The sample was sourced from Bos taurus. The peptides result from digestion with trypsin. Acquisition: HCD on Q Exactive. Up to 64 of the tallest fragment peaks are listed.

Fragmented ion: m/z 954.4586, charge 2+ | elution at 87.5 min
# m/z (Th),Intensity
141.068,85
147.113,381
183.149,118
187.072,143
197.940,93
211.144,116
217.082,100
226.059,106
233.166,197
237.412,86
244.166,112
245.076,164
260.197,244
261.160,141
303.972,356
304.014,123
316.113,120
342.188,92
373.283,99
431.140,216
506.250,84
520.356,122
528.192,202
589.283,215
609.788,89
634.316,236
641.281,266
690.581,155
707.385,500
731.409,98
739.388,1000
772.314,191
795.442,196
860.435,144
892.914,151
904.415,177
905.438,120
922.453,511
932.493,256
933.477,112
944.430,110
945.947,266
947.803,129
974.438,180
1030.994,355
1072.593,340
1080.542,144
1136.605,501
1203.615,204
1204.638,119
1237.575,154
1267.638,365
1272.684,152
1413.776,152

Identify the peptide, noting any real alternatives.
ADEDPIMGFHQM(ox)FLLK [very high]

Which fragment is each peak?
y1 (147.113), y2 (260.197), y3 (373.283), y4 (520.356), y6 (795.442), y7 (932.493), y9 (1136.605), y10 (1267.638), y10^2 (634.316), y12^2 (739.388), b2 (187.072), b3 (316.113), b4 (431.140), b5 (528.192), b6 (641.281), b7 (772.314), y9-CH4SO (1072.593), y12-CH4SO (1413.776), y12-CH4SO^2 (707.385), p-CH4SO^2 (922.453), p-NH3^2 (945.947), internal PI-CO (183.149), internal PI (211.144), internal DE-CO (217.082), internal FL-CO (233.166), internal DE (245.076), internal FL (261.160)

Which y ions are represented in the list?
y1, y2, y3, y4, y6, y7, y9, y10 and y12.